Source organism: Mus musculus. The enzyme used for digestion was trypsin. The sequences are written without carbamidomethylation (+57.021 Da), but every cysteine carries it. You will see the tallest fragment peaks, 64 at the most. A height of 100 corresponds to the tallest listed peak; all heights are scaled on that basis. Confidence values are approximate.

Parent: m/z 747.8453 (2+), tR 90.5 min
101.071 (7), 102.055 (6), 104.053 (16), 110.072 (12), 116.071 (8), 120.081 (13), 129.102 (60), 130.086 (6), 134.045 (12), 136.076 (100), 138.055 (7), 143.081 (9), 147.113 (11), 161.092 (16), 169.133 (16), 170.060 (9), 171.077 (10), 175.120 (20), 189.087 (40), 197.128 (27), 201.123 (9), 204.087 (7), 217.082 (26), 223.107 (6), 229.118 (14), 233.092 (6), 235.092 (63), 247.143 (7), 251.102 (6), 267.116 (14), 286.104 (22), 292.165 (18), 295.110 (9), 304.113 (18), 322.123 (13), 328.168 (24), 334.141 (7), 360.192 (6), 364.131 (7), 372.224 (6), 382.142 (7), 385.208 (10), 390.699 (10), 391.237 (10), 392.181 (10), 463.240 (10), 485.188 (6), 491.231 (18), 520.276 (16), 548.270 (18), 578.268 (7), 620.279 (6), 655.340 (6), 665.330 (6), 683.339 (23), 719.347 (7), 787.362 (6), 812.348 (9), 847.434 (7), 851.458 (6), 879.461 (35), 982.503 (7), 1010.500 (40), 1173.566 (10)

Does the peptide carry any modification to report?
No, nothing to report.

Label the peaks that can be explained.
134.045	y1
235.092	y2
322.123	y3
485.188	y4
812.348	y7
292.165	b2
391.237	b3
520.276	b4
683.339	b5
390.699	b6²⁺
879.461	b7
1010.500	b8
1173.566	b9
217.082	y2-H2O
304.113	y3-H2O
665.330	b5-H2O
655.340	a5
982.503	a8
161.092	int(ST-CO)
169.133	int(PV-CO)
171.077	int(ST-H2O)
189.087	int(ST)
197.128	int(PV)
201.123	int(VE-CO)
223.107	int(YS-CO)
229.118	int(VE)
233.092	int(YS-H2O)
251.102	int(YS)
267.116	int(MY-CO)
295.110	int(MY)
328.168	int(PVM)
360.192	int(YPV)
364.131	int(MYS-H2O)
382.142	int(MYS)
392.181	int(VEY)
491.231	int(YPVM)
578.268	int(PVMYS)
102.055	immonium E
104.053	immonium M
136.076	immonium Y

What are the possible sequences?
YKVEYPVMYSTD (prob. 99%)